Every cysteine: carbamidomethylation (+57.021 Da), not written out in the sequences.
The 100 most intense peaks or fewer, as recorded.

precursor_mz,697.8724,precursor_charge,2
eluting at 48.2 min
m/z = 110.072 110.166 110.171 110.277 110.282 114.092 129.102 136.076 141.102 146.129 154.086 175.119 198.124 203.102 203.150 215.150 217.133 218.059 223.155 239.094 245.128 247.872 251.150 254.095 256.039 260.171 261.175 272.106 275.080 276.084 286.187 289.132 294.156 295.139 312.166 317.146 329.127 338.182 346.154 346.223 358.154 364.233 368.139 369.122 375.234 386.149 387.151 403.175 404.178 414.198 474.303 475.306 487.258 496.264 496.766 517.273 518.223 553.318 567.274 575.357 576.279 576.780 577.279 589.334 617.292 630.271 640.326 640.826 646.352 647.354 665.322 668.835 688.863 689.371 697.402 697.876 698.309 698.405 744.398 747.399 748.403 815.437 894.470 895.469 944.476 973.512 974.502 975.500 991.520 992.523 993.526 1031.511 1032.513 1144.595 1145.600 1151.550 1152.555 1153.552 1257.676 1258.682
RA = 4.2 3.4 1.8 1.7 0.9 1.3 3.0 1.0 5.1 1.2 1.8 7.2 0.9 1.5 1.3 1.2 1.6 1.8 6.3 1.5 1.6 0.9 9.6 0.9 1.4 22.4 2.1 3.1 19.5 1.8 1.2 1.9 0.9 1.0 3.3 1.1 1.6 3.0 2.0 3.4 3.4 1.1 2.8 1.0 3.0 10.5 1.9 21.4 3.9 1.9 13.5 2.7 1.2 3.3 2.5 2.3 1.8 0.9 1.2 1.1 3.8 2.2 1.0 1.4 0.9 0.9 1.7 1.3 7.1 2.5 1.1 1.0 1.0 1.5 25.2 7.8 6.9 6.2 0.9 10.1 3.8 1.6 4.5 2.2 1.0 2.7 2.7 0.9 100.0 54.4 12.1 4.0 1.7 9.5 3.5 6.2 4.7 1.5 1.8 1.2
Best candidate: HLLSEANLPTSGR (very high)
PTMs: none
Elemental formula: C59H99N19O20
Theoretical neutral mass: 1393.7314 Da
Share of listed intensity explained: 13%
Backbone bonds with an ion: 8 of 12
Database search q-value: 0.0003
Protein: Putative nucleic acid-binding protein Hcc-1/proliferation associated cytokine-inducible protein, contains SAP domain (A0A0F7SIV8)
Protein positions: 19-31
Protein's organism: Phaffia rhodozyma
Neutral mass: 1393.730 Da
Residues the ladder does not order: N7-L8, P9-G12
Annotated peaks: [(251.150, "b2"), (1144.595, "y11"), (697.876, "precursor++"), (175.119, "y1"), (223.155, "a2"), (110.072, "immonium H"), (1031.511, "y10"), (1145.600, "y11 M+1"), (346.223, "b3-H2O"), (517.273, "y5"), (1257.676, "y12"), (1032.513, "y10 M+1"), (815.437, "y8"), (689.371, "precursor-H2O++ M+1"), (1258.682, "y12 M+1"), (364.233, "b3"), (688.863, "precursor-H2O++"), (944.476, "y9"), (744.398, "y7")]

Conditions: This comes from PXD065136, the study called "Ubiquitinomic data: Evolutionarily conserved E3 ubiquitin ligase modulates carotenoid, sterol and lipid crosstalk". Organism: Phaffia rhodozyma. Sample conditions: strain: CBS 6938; material: cells; time: 12 h culture; extract: K-ε-GG ubiquitin remnant peptide enrichment. The digest was prepared with trypsin. How were the spectra acquired? On Q Exactive HF-X, using HCD.